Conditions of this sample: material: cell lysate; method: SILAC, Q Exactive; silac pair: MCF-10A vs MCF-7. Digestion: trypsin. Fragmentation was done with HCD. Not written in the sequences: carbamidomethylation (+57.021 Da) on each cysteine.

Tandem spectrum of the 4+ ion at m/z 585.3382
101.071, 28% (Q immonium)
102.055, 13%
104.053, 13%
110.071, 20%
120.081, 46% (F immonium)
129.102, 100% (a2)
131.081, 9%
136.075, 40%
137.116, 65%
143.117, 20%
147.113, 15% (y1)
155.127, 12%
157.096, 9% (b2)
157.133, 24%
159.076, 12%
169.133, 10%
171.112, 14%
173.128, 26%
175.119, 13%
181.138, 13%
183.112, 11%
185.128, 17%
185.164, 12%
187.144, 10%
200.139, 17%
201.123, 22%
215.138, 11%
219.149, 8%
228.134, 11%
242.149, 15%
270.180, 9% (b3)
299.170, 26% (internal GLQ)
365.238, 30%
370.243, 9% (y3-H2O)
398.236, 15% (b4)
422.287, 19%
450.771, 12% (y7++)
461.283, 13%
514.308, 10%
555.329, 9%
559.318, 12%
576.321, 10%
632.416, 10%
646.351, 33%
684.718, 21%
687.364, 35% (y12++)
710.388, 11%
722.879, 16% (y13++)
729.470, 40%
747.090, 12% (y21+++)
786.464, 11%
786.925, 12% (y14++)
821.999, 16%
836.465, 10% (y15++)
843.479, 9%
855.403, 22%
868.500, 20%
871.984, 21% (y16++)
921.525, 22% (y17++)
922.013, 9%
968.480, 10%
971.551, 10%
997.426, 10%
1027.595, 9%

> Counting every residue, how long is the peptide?
22 amino acid residues.

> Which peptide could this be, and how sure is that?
{"VGLQVVAVKAPGFGDNRKNQLK": "99%"}